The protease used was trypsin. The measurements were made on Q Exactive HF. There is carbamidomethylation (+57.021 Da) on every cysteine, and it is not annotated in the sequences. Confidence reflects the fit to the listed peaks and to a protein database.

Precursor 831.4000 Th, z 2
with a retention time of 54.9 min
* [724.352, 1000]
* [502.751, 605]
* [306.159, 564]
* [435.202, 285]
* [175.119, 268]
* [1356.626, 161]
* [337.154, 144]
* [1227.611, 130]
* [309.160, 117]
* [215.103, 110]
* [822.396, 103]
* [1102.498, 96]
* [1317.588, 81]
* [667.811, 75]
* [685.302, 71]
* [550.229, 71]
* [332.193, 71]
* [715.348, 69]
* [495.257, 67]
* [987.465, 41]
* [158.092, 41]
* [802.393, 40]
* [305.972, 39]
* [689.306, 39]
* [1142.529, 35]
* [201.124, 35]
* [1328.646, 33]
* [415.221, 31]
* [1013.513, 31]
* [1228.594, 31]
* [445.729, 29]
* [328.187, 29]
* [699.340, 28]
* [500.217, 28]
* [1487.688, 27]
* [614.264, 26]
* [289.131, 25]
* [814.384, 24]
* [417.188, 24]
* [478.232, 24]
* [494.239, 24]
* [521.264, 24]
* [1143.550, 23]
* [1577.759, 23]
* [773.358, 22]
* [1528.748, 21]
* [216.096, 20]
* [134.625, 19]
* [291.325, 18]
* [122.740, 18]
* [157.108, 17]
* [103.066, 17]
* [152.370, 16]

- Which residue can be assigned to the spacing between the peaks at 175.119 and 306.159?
  They sit 131.040 apart, and that matches methionine (M) (residue mass 131.040).

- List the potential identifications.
  VDISQDNALRDEMR
Match probability: 0.99
Other contenders: none found

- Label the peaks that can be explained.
  y1-H2O (157.108), y1-NH3 (158.092), y1 (175.119), IS internal (201.124), b2 (215.103), SQ internal (216.096), y2-NH3 (289.131), y2 (306.159), b3 (328.187), b4 (415.221), y3-H2O (417.188), y3 (435.202), y7++ (445.729), y8-NH3++ (494.239), y8++ (502.751), y4 (550.229), y11++ (667.811), y5-NH3 (689.306), y12-H2O++ (715.348), y12++ (724.352), y13-NH3++ (773.358), y6-NH3 (802.393), p-H2O++ (822.396), y8-NH3 (987.465), y9-NH3 (1102.498), y11-NH3 (1317.588), b13 (1487.688)

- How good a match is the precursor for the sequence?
  Calculated m/z: 831.3992; error: +0.9 ppm.

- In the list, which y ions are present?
  y1, y2, y3, y4, y7, y8, y11 and y12.

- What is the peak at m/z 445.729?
  mz=445.729; ion=y7++; description=the last 7 residues (ALRDEMR), charge 2+

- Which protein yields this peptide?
  SH3 domain-binding glutamic acid-rich-like protein 3 (SH3BGRL3, Q9H299), residues 38 to 51.